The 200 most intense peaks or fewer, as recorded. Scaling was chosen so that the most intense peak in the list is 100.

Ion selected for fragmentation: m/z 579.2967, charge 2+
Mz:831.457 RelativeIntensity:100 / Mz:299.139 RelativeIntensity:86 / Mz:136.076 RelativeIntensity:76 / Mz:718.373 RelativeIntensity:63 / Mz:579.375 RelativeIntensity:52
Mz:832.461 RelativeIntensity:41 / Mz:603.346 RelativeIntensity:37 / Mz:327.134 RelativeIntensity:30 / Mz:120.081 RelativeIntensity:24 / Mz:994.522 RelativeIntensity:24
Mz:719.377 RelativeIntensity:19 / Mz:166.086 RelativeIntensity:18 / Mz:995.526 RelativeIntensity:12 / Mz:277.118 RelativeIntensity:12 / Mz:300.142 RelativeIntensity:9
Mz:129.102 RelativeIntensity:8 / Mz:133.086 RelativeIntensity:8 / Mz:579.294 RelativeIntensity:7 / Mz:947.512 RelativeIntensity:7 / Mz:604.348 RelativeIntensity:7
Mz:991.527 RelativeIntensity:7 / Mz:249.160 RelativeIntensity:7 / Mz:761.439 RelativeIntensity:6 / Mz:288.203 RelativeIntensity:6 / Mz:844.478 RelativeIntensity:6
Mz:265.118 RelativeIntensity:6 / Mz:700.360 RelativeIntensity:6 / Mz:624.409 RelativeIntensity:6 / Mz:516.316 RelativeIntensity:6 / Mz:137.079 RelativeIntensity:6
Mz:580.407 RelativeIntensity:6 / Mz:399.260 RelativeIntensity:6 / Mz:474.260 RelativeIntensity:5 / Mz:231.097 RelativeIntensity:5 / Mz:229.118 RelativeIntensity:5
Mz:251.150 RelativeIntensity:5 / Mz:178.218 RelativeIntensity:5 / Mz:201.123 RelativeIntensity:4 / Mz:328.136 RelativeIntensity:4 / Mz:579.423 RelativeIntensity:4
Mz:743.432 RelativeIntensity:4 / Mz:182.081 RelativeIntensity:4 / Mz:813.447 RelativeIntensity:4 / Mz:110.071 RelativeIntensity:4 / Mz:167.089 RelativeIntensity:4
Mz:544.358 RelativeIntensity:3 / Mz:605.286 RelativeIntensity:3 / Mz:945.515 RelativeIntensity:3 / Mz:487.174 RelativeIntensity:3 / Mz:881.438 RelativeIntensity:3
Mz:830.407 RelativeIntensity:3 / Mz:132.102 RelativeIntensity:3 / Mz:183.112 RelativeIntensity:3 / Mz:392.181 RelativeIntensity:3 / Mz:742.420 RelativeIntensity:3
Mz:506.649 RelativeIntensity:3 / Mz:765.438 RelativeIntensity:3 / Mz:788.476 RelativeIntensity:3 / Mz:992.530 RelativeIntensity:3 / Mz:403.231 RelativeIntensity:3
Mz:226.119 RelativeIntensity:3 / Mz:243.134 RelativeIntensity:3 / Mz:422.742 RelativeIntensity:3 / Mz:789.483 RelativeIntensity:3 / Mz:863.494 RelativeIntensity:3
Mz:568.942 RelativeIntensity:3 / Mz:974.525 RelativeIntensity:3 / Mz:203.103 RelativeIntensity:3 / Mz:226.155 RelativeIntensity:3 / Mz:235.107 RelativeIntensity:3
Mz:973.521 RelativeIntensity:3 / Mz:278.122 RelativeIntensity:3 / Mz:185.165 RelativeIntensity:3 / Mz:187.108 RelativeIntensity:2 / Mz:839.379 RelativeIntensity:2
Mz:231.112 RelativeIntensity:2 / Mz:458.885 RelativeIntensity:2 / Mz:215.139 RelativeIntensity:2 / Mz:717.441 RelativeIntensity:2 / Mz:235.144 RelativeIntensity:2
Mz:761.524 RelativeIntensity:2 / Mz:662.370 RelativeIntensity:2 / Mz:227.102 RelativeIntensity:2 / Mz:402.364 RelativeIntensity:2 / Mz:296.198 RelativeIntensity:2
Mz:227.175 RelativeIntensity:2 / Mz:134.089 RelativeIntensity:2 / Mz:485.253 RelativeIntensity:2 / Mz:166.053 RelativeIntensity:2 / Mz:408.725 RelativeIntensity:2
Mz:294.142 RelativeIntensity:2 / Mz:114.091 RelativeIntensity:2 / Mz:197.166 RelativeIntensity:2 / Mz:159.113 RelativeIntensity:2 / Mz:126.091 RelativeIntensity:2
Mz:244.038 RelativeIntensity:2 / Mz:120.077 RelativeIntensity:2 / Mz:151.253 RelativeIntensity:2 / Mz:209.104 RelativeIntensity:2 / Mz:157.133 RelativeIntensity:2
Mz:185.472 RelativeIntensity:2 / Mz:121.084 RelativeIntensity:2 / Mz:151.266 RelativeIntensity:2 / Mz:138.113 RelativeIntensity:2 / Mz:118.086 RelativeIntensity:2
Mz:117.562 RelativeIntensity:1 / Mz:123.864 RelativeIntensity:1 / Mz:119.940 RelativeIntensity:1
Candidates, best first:
1) YYLDSLDRI - 0.99
Mass error: +2.1 ppm | Share of listed intensity explained: 61% | Bonds covered: 8 of 8 | Protein: Guanine nucleotide-binding protein G(o) subunit alpha (GNAO1, P09471) | Measured neutral mass: 1156.579 Da
Matched peaks:
- 132.102: y(1)
- 288.203: y(2)
- 403.231: y(3)
- 516.316: y(4)
- 603.346: y(5)
- 718.373: y(6)
- 831.457: y(7)
- 994.522: y(8)
- 327.134: b(2)
- 114.091: y(1)-H2O
- 700.360: y(6)-H2O
- 813.447: y(7)-H2O
- 299.139: a(2)
- 579.294: parent++
- 183.112: int. SL-H2O
- 201.123: int. SL
- 229.118: int. LD
- 392.181: int. YLD
- 136.076: imm Y
- 137.079: imm Y isotope
- 300.142: a(2) isotope
- 328.136: b(2) isotope
- 604.348: y(5) isotope
- 719.377: y(6) isotope
- 832.461: y(7) isotope
- 995.526: y(8) isotope

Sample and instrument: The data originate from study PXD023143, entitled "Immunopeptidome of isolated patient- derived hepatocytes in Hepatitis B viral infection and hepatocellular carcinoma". Sample origin: Homo sapiens. Experimental condition: extract: HLA-I bound peptides (immunoprecipitation). No protease digestion was performed before the peptides were measured. Instrument: Orbitrap Fusion Lumos, HCD.